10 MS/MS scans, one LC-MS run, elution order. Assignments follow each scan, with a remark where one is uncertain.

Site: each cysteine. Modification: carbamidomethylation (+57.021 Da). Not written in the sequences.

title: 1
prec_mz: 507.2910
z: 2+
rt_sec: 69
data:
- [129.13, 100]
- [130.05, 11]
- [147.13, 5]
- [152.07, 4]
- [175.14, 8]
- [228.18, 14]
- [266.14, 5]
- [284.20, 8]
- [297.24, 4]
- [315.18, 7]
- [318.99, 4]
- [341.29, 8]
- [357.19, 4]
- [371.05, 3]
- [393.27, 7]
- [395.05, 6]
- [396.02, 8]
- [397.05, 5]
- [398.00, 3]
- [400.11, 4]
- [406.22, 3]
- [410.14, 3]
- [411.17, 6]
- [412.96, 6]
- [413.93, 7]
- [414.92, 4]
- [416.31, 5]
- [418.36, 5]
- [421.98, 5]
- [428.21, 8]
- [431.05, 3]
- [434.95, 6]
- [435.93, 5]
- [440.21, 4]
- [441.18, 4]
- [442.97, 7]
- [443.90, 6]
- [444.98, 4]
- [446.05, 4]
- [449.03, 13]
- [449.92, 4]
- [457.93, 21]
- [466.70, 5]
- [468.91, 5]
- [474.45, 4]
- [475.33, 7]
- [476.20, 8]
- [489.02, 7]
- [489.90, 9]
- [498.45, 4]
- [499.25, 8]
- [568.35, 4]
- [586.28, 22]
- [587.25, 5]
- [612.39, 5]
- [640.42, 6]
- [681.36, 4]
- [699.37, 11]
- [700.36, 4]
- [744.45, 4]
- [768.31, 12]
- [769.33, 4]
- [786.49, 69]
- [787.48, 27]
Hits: {"VKSISASGHK": "99%"}
Formula: C43H76N14O14
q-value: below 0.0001
Measured neutral mass: 1012.567 Da
Fragment assignments:
mz,ion
129.13,y1-18
147.13,y1
228.18,b2
266.14,y2-18
284.20,y2
297.24,b3-18
315.18,b3
428.21,y4 or b4
457.93,y9^2+
499.25,y5
586.28,y6
587.25,y6 M+1
681.36,y7-18
699.37,y7
700.36,y7 M+1
768.31,y8-18
786.49,y8
787.48,y8 M+1

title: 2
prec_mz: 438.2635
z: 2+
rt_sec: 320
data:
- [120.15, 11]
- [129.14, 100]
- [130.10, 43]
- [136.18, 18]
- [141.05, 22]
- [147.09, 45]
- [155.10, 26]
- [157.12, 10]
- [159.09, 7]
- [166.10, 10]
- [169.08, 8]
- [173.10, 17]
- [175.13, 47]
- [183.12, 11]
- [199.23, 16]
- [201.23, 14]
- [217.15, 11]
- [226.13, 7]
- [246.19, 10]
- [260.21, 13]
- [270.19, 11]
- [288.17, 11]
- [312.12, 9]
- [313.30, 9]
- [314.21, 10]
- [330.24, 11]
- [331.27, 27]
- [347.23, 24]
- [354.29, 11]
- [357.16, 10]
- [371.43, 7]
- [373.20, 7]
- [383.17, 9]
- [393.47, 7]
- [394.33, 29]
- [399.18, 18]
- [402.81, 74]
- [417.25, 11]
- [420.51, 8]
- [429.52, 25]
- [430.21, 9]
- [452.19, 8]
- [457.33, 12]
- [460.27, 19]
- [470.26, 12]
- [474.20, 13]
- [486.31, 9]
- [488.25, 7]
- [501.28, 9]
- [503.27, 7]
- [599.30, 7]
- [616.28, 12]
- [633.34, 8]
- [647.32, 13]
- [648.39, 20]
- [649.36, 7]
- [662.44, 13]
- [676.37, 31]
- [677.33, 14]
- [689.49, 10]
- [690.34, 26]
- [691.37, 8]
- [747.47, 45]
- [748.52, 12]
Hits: {"KASEISIK": "99%"}
Formula: C38H70N10O13
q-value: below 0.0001
Measured neutral mass: 874.512 Da
Fragment assignments:
mz,ion
129.14,y1-18
147.09,y1
183.12,b2-17
260.21,y2
270.19,b3-17
347.23,y3
399.18,b4-17
429.52,p-18^2+
460.27,y4
599.30,b6-17
616.28,b6
676.37,y6
677.33,y6 M+1
747.47,y7
748.52,y7 M+1

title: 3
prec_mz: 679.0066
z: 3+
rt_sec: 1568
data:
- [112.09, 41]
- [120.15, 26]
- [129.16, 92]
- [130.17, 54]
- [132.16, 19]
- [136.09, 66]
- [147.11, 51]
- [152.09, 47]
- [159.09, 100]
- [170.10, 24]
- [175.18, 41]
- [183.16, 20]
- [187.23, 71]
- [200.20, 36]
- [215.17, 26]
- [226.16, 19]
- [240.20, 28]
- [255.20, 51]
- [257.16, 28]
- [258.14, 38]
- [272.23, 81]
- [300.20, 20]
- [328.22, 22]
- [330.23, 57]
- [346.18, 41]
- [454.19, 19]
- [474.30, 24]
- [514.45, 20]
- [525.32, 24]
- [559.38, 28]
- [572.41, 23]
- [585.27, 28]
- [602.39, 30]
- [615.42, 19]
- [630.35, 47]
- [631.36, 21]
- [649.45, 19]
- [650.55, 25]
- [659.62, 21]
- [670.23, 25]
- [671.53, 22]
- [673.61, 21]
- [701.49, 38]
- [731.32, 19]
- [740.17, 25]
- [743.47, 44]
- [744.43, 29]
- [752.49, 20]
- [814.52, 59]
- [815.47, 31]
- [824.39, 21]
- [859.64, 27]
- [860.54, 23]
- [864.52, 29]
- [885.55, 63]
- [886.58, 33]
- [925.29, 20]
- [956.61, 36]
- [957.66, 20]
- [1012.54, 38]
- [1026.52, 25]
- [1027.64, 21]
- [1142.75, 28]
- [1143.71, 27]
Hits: {"WLQEHFSDKYVQQAQK": "99%"}
Formula: C93H135N25O27
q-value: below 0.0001
Measured neutral mass: 2033.998 Da
Fragment assignments:
mz,ion
120.15,imm. F
129.16,y1-18
136.09,imm. Y
147.11,y1
159.09,imm. W
257.16,y2-18
272.23,a2
300.20,b2
328.22,y3-18
346.18,y3
474.30,y4
585.27,y5-17
602.39,y5
630.35,b15^3+
671.53,y11^2+
701.49,y6
740.17,y12^2+
824.39,b6-17
859.64,y14-18^2+
864.52,y7
925.29,y15^2+

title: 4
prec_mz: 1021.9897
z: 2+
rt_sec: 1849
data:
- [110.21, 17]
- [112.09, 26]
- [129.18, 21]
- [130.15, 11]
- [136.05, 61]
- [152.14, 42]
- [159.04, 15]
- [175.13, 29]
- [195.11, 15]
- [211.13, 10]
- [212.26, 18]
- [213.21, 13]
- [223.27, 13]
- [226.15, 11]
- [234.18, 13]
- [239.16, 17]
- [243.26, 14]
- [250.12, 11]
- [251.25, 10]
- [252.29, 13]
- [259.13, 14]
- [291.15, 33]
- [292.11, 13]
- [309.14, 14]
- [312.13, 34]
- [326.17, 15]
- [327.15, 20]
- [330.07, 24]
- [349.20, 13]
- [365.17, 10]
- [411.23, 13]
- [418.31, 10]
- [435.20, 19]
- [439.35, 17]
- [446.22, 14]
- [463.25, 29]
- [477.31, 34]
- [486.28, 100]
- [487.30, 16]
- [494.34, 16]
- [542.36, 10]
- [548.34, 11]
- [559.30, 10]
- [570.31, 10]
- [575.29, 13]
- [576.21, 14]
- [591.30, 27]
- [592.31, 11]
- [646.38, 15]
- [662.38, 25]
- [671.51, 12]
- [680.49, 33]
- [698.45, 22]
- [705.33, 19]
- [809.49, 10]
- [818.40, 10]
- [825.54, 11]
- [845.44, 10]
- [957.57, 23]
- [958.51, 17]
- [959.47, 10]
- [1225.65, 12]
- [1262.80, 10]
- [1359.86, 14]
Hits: {"NPNHIEISANQYANWGSK": "99%"}
Formula: C89H131N27O29
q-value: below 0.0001
Measured neutral mass: 2041.965 Da
Fragment assignments:
mz,ion
110.21,imm. H
129.18,y1-18
136.05,imm. Y
159.04,imm. W
195.11,b2-17
212.26,b2
234.18,y2
291.15,y3
309.14,b3-17
326.17,b3
435.20,a4
446.22,b4-17
463.25,b4
477.31,y4
548.34,a5
559.30,b5-17
576.21,b5
591.30,y5
592.31,y5 M+1
662.38,y6
705.33,b6
818.40,b7
825.54,y7
1225.65,y11

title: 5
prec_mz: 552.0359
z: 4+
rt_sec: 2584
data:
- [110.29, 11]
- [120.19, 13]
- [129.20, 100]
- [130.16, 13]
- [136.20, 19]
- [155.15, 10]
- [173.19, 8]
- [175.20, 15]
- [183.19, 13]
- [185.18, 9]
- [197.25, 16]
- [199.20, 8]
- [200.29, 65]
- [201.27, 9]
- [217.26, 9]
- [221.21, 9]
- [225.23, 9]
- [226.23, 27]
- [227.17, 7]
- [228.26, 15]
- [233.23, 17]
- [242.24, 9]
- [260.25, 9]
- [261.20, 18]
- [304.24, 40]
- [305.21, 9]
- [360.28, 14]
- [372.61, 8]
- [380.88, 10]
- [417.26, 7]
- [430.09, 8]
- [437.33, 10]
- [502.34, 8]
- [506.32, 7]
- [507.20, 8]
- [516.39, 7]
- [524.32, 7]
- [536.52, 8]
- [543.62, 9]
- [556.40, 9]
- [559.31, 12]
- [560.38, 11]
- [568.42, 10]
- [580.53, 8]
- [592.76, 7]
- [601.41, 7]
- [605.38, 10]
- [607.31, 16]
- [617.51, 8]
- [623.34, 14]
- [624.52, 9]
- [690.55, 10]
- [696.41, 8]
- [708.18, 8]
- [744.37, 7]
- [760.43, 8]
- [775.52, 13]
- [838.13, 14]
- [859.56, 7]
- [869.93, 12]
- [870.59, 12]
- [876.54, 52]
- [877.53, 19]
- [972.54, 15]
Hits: {"KLPKPYVM[+15.9949]LFDLHGMDER": "80%", "KLPKPYVMLFDLHGM[+15.9949]DER": "15%"}
Measured neutral mass: 2204.114 Da
Fragment assignments for the first candidate:
mz,ion
110.29,imm. H
120.19,imm. F
136.20,imm. Y
175.20,y1
242.24,b2
304.24,y2
536.52,a5
580.53,y14^3+
607.31,y5
623.34,y15^3+
690.55,y11^2+
744.37,y6
869.93,y14^2+
972.54,y8

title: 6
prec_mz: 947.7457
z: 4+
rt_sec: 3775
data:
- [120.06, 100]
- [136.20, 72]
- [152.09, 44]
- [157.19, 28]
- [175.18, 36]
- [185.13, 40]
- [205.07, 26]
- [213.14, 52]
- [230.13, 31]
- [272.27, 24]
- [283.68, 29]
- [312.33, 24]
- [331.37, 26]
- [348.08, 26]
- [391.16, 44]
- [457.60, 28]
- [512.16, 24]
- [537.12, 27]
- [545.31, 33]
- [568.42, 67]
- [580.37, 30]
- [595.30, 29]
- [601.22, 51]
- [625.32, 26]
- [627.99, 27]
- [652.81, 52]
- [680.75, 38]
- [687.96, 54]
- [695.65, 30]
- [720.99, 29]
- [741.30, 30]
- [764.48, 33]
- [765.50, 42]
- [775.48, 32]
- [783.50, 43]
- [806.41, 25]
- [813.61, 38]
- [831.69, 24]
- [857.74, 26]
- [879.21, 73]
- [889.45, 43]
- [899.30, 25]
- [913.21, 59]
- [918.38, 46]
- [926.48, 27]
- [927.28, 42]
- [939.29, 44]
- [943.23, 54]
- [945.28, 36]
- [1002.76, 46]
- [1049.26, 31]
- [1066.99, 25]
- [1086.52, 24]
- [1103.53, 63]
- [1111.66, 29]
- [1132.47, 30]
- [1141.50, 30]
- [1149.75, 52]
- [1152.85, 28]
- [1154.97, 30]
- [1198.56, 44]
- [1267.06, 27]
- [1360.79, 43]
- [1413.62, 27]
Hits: {"ELEKLENSLGGIKDMGGLPDALFVIDADHEHIAIK": "60%"}
Measured neutral mass: 3786.954 Da
Fragment assignments:
mz,ion
120.06,imm. F
331.37,y3
595.30,b5-18
857.74,b16^2+
926.48,b8-17
1049.26,b20^2+
1132.47,b22-18^2+ or b22-17^2+
1141.50,b22^2+
1360.79,y12
1413.62,b27^2+

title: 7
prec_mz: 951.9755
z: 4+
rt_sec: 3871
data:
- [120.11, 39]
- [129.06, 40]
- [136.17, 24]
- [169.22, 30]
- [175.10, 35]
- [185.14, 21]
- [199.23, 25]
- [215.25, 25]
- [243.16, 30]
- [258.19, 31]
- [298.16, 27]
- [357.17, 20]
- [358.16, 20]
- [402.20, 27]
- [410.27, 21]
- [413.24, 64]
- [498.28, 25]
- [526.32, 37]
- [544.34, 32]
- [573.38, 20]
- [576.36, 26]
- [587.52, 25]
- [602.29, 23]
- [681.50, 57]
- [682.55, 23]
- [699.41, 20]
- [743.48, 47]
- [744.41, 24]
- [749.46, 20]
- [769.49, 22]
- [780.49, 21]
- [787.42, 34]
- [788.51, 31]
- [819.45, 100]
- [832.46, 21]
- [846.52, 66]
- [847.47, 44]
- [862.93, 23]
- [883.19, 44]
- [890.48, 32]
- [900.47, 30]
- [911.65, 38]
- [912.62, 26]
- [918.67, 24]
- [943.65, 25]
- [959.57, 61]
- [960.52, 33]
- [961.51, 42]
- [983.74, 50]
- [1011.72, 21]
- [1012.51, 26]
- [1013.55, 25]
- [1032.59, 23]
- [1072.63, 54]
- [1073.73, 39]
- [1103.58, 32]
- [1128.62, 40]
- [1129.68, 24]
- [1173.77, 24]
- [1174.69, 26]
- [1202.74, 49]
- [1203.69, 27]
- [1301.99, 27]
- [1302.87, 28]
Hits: {"KLAEVTGFPCVPAEDLIEATSDCGAYVMVHGALKR": "99%"}
Formula: C166H266N44O52S3
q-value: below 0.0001
Measured neutral mass: 3803.873 Da
Fragment assignments:
mz,ion
120.11,imm. F
136.17,imm. Y
175.10,y1
526.32,y5-18
544.34,y5
587.52,y10^2+
602.29,b11^2+
681.50,y6
682.55,y6 M+1
699.41,b7
769.49,y21^3+
780.49,y7
832.46,y15^2+
846.52,b8
847.47,b8 M+1
883.19,y16^2+
911.65,y8
912.62,y8 M+1
918.67,y17^2+
943.65,b9
1012.51,b19-17^2+ or b19-18^2+
1103.58,b10
1173.77,y10
1174.69,a11
1202.74,b11
1203.69,b11 M+1
1301.99,y12 or y24^2+

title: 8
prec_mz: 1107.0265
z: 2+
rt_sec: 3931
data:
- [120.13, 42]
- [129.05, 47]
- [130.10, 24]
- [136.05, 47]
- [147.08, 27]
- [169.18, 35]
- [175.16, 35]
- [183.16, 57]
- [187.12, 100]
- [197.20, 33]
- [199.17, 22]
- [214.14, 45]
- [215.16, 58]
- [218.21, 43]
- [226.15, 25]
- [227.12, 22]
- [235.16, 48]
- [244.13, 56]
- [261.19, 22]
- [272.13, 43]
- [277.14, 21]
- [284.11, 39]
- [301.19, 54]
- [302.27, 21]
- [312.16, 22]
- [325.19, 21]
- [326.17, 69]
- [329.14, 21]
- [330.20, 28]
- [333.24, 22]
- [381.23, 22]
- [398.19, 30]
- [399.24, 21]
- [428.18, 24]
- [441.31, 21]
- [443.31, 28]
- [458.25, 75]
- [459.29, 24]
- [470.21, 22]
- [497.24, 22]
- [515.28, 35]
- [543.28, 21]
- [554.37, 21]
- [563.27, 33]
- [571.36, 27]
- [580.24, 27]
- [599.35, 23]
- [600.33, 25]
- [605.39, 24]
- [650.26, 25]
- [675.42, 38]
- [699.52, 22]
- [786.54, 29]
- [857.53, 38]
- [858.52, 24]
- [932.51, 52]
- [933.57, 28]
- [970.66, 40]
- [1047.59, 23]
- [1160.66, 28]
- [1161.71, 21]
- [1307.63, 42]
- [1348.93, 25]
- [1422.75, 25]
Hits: {"DVDQGYLDFLDTLRNDDAK": "99%"}
Formula: C95H145N25O36
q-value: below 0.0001
Measured neutral mass: 2212.038 Da
Fragment assignments:
mz,ion
120.13,imm. F
136.05,imm. Y
147.08,y1
187.12,a2
197.20,b2-18
215.16,b2
218.21,y2
312.16,b3-18
330.20,b3
333.24,y3
441.31,b4-17
458.25,b4
459.29,b4 M+1
497.24,b5-18
515.28,b5
650.26,a6
932.51,y8
933.57,y8 M+1
1047.59,y9
1160.66,y10
1161.71,y10 M+1
1307.63,y11
1422.75,y12

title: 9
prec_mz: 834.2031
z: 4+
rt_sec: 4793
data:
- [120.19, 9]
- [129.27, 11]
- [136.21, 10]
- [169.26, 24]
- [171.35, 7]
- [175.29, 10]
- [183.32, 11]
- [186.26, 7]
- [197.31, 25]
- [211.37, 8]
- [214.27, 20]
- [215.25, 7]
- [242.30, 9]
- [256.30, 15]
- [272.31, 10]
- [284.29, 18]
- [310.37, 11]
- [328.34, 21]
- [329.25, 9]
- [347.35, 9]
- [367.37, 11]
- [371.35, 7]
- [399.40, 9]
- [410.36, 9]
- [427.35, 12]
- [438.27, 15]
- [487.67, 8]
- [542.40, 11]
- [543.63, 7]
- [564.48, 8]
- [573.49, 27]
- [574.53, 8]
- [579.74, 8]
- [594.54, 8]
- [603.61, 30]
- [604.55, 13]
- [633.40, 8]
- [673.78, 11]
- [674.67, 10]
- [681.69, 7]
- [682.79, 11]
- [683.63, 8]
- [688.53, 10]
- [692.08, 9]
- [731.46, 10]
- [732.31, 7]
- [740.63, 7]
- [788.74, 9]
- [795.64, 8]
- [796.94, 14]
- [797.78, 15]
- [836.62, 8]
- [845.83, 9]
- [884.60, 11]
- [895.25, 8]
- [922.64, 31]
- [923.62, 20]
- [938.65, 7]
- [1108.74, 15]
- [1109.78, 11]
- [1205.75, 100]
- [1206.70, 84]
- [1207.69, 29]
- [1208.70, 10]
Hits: {"VNNVDPAKLQESSPLPVLGAVPWSFDLIATR": "99%"}
Formula: C152H241N39O45
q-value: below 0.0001
Measured neutral mass: 3332.783 Da
Fragment assignments:
mz,ion
120.19,imm. F
175.29,y1
186.26,a2
197.31,b2-17
214.27,b2
310.37,b3-18
328.34,b3
347.35,y3
399.40,a4
410.36,b4-17
427.35,b4
542.40,b5
573.49,y5
574.53,y5 M+1
603.61,y10^2+
688.53,y6
692.08,b13^2+
740.63,b14^2+
796.94,b15^2+
836.62,b16-18^2+
845.83,b16^2+
895.25,b17^2+
922.64,y8
923.62,y8 M+1
1108.74,y9
1109.78,y9 M+1
1205.75,y10
1206.70,y10 M+1

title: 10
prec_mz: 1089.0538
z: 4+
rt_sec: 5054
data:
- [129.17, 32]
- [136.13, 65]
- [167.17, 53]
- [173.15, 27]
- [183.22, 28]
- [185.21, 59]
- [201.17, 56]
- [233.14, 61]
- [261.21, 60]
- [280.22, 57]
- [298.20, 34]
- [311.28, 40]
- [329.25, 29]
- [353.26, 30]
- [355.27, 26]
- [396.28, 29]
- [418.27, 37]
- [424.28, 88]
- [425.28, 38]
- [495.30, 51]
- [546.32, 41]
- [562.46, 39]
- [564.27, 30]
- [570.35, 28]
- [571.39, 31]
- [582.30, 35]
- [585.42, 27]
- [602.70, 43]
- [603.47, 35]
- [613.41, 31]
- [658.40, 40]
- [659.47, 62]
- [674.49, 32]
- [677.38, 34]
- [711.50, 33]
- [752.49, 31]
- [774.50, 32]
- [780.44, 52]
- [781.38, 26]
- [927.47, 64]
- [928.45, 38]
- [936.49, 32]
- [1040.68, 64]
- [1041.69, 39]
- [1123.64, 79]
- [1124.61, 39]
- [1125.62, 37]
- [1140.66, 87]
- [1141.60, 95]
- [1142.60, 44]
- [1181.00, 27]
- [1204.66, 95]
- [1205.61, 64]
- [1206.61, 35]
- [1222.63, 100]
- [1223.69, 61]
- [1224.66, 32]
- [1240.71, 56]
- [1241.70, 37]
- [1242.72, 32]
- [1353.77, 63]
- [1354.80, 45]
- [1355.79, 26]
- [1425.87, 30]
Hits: {"IDDAEVHFLTVIPSLPYYASLGLAYSAELPAM[+15.9949]DDLKAEAK": "90%"}
Formula: C199H306N44O63S
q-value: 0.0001
Measured neutral mass: 4352.186 Da
Fragment assignments:
mz,ion
129.17,y1-18
136.13,imm. Y
201.17,a2
329.25,y3-18
418.27,y4
546.32,y5
571.39,b10^2+
659.47,y6
677.38,b12^2+
774.50,y7
780.44,b7
781.38,b7 M+1
927.47,b8
928.45,b8 M+1
1040.68,b9
1041.69,b9 M+1
1123.64,b10-18
1124.61,b10-18 M+1
1140.66,y22^2+
1141.60,b10
1142.60,b10 M+1
1204.66,y11
1205.61,y11 M+1
1240.71,b11
1241.70,b11 M+1
1353.77,b12
1354.80,b12 M+1

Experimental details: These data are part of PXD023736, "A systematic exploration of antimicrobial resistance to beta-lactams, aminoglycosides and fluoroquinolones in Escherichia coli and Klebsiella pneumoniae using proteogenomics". Organism of origin: Escherichia coli. Recorded for this sample: material: cell pellet; medium: Mueller-Hinton II broth; time: overnight culture. The protease here was trypsin. The fragmentation method was HCD, and the measurements were made on Orbitrap Fusion Lumos. Expect fragment mass errors of up to 0.5 m/z.